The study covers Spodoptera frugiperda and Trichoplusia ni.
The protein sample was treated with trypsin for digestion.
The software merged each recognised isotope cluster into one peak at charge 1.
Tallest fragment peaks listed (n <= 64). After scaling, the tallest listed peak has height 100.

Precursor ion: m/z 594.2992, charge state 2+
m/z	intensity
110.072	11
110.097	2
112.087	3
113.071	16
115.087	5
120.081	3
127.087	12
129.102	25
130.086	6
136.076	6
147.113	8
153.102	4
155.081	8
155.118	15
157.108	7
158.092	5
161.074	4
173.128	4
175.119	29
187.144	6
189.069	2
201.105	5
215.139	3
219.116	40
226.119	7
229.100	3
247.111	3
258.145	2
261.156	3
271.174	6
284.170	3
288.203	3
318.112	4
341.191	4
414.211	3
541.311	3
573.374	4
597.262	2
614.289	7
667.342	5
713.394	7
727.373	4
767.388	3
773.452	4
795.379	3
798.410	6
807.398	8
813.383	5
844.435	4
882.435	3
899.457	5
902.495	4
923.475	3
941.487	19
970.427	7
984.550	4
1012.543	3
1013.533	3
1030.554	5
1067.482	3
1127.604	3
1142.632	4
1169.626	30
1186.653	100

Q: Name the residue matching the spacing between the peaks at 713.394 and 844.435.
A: The distance between the peaks is 131.041, which fits the residue mass of methionine (M), 131.040.

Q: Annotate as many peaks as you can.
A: y1 +K at 147.113, y2 +H at 284.170, y3 +G at 341.191, y5 +SL at 541.311, y7 +TA at 713.394, y8 +M at 844.435, y9 +P at 941.487, b2 +M(ox)V at 247.111, y1-H2O at 129.102, y1-NH3 at 130.086, y8-NH3²⁺ at 414.211, y9-H2O at 923.475, b2-H2O at 229.100, a2 at 219.116, SLG internal at 258.145, immonium H at 110.072

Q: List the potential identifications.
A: M(ox)VPMTASLGHK
Conf.: 99%
Other possibilities: none in contention